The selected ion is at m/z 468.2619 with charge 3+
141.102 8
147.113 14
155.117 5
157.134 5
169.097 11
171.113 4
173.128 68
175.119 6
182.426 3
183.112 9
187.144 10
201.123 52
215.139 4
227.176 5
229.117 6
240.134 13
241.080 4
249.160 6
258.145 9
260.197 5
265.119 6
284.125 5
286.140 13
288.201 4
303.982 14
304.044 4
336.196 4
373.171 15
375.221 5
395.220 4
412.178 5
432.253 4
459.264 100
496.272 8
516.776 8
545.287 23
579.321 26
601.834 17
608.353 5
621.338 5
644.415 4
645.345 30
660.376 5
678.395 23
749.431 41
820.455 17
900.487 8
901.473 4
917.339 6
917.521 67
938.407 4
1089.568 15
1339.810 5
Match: ISLGDPAAVFREK
Match confidence: 0.99
Other candidates: none in contention
Modified residues: none
Chemical formula: C63H103N17O19
Calculated mass: 1401.7616 Da
Backbone bonds with an ion: 10 of 12
Protein: Collagen alpha-2(VI) chain (COL6A2, A0AAA9TXG2)
Position in protein: 996-1008
Order not fixed by the main ion series: P6-A7, R11-E12
Fragment matches:
y8 2+	459.264
a2	173.128
y8	917.521
b2	201.123
y6	749.431
y12 2+	645.345
y4	579.321
y10 2+	545.287
y5	678.395
y11 2+	601.834
internal SLGD	373.171
y10	1089.568
y1	147.113
internal PAA	240.134
internal LGD	286.140
internal PA	169.097
y2-H2O	258.145
b2-H2O	183.112
y9 2+	516.776
internal PA-CO	141.102
y8-NH3	900.487
internal DPA	284.125
y6 2+	375.221
y5-H2O	660.376
internal LG	171.113
y3	432.253

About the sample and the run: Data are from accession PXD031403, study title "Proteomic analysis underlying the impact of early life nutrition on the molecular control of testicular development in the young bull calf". The sample originates from Bos taurus. The sample: material: testes parenchyma. Digestion: trypsin. Instrument used: Q Exactive. Fragmentation used: HCD.